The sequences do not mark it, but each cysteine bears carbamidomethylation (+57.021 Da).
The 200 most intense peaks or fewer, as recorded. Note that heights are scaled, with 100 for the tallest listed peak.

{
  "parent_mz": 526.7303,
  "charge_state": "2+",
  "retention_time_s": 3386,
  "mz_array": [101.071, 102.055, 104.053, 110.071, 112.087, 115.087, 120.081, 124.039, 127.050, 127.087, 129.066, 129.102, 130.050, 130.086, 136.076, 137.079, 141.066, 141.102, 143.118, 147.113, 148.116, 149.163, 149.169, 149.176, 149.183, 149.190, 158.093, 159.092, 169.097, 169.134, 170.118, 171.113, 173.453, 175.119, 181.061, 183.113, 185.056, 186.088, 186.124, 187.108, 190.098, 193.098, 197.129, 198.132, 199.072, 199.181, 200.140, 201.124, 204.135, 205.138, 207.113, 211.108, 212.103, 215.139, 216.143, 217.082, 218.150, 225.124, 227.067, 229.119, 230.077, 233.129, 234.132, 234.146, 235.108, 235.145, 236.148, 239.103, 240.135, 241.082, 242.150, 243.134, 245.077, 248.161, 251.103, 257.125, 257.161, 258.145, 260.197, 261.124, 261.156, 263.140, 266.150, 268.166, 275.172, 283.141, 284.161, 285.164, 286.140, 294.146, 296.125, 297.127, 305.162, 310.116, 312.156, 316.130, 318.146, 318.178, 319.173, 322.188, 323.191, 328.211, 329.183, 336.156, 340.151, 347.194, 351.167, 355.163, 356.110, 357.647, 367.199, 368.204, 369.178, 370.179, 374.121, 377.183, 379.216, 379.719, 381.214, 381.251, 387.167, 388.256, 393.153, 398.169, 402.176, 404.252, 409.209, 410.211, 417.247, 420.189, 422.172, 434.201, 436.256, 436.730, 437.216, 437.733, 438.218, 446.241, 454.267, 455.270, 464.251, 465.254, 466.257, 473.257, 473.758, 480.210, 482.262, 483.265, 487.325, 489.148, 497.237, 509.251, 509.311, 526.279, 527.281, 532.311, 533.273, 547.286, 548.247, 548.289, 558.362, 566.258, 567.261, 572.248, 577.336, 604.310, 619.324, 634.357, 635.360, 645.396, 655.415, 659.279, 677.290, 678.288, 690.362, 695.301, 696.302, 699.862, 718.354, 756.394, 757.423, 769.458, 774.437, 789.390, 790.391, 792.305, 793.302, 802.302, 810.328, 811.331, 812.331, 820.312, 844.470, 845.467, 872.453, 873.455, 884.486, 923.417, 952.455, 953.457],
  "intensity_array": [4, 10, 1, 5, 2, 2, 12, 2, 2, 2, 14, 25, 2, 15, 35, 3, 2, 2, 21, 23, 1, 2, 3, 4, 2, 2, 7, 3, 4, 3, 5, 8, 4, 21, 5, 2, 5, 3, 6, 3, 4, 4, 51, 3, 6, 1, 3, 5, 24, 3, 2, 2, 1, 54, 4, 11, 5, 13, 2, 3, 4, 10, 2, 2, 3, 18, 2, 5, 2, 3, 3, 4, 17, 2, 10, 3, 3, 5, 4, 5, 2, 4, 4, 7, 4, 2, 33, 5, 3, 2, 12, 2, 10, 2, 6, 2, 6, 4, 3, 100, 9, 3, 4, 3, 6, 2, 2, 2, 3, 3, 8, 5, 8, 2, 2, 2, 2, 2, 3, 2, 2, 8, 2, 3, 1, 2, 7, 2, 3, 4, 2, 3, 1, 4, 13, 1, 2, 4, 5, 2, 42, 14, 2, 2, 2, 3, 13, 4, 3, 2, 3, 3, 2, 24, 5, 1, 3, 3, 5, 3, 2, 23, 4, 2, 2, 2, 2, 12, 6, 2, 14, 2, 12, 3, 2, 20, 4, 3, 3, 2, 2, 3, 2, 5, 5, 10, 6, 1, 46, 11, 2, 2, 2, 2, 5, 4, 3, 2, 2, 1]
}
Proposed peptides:
- EIDEEDFR (0.99)
Theoretical neutral mass: 1051.4458 Da | Explained intensity: 31% | Cleavages seen: 7 of 7 | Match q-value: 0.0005 | Protein match: tRNA modification GTPase MnmE (mnmE, Q8RHA2) | Neutral mass: 1051.446 Da | Order taken from the database: none
Marked peaks: 175.12 (y1); 322.19 (y2); 437.22 (y3); 566.26 (y4); 695.30 (y5); 810.33 (y6); 923.42 (y7); 243.13 (b2); 158.09 (y1-NH3); 305.16 (y2-NH3); 420.19 (y3-NH3); 548.25 (y4-H2O); 677.29 (y5-H2O); 225.12 (b2-H2O); 340.15 (b3-H2O); 102.06 (a1); 215.14 (a2); 356.11 (internal DEE-H2O); 374.12 (internal DEE); 489.15 (internal DEED); 112.09 (imm(R-NH3)); 120.08 (imm(F)); 216.14 (a2 13C); 323.19 (y2 13C); 438.22 (y3 13C); 567.26 (y4 13C); 678.29 (y5-H2O 13C); 696.30 (y5 13C); 811.33 (y6 13C); 812.33 (y6 13C2)
Probable co-eluting peptide: VYANAWEAK, charge 2, m/z 526.26; its peaks: 147.11 (y1); 218.15 (y2); 263.14 (b2); 347.19 (y3); 533.27 (y4); 604.31 (y5); 718.35 (y6); 789.39 (y7); 952.46 (y8)

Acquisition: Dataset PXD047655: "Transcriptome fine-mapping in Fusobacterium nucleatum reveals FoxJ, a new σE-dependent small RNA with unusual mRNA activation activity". Species of origin: Fusobacterium nucleatum subsp. nucleatum ATCC 23726. Experimental condition: strain: ATCC 23726; material: cells; genome: NZ_CP028109.1. Digestion of the proteins employed trypsin. Mass spectrometer Orbitrap Fusion, fragmentation HCD.